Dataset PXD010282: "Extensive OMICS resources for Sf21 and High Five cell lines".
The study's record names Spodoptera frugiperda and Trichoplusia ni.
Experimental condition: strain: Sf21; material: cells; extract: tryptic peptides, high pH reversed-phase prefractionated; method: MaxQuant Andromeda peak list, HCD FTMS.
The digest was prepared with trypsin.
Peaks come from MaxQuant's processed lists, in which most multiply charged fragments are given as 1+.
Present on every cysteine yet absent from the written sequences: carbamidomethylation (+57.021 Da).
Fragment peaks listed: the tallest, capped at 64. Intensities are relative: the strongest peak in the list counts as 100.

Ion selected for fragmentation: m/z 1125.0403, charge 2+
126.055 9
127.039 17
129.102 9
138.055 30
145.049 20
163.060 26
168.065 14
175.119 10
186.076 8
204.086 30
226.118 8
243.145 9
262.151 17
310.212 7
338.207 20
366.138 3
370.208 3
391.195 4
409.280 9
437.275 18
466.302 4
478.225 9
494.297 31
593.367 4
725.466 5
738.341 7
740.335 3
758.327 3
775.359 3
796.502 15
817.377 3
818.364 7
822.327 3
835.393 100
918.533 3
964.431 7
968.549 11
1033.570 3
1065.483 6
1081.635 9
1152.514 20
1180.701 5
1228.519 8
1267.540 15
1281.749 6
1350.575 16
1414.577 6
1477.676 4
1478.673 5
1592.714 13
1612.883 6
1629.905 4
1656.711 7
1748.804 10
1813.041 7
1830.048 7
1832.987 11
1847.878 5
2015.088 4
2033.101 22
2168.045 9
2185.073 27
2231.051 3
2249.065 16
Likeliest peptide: (pyro)-QLIVGVNKM(ox)DSTEPPYSESR, very high, 99%
PTMs: cyclisation to pyroglutamate on the N-terminus and oxidation on M9
Formula: C96H153N25O35S
Cleavages seen: 15 of 19
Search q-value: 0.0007
Stretches of unproven order: Q1-I3, N7-K8, P15-Y16
Matched peaks:
y7	835.393
b5	494.297
y10	1152.514
b3	338.207
b4	437.275
y2	262.151
y12-CH4SO	1350.575
p	2249.065
y11	1267.540
y14-CH4SO	1592.714
y1	175.119
y16-CH4SO	1748.804
y4	478.225
internal NK	243.145
a4	409.280
y8	964.431
y7-NH3	818.364
y6	738.341
a3	310.212
y14	1656.711
y9	1065.483
y12	1414.577
y17-CH4SO	1847.878
y13-CH4SO	1478.673
y3	391.195
b6	593.367
a5	466.302
y7-H2O	817.377
internal VGVN	370.208
b9-CH4SO	918.533
b10-CH4SO	1033.570